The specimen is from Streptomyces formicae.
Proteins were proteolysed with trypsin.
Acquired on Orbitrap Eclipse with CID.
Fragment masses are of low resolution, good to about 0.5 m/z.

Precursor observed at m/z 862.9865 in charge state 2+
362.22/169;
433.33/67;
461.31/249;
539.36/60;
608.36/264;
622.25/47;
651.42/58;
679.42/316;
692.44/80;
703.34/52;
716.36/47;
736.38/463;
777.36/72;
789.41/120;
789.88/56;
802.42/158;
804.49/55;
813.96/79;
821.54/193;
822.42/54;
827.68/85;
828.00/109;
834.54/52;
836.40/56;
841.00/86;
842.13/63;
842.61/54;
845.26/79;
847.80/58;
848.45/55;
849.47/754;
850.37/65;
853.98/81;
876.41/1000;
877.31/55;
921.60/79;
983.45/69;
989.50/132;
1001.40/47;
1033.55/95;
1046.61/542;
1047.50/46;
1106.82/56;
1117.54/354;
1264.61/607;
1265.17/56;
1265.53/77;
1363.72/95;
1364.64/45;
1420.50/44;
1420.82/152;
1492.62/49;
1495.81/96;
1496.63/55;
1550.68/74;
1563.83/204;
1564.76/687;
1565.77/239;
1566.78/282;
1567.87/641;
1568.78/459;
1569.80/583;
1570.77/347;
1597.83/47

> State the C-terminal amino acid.
Arginine, R.

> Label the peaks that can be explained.
692.44  y6
876.41  y8 +PS
989.50  y9 +L
1046.61  y10 +G
1117.54  y11 +A
1264.61  y12 +F
1363.72  y13 +V
362.22  b1 +[TMTpro]-G
461.31  b2 +V
608.36  b3 +F
679.42  b4 +A
736.38  b5 +G
849.47  b6 +L
1033.55  b8 +PS
1550.68  b13
433.33  a2
651.42  a4
821.54  a6
853.98  prec-H2O++
850.37  b6 iso1
877.31  y8 iso1
1047.50  y10 iso1
1364.64  y13 iso1

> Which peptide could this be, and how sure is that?
[TMTpro]-GVFAGLPSPFTATR (confidence 0.99)